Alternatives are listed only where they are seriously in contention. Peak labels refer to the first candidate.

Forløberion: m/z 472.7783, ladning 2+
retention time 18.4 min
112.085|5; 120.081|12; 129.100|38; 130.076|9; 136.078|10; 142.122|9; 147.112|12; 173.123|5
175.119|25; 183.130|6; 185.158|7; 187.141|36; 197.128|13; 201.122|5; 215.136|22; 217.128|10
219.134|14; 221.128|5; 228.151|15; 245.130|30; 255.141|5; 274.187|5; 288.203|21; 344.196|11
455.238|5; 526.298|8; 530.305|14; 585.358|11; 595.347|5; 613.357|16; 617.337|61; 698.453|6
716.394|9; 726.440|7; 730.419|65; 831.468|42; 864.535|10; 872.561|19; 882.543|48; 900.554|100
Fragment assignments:
175.119  y_1 +R
530.305  y_5
617.337  y_6 +S
730.419  y_7 +I
831.468  y_8 +T
197.128  b_2-H2O
187.141  a_2
Best match: ITISNAIGR
Chance of being right: 99%
Close rivals: none close
Monoisotopic mass: 943.5451 Da | Matched intensity: 34% | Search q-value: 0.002 | Precursor neutral mass: 943.542 Da

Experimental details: Digested with trypsin.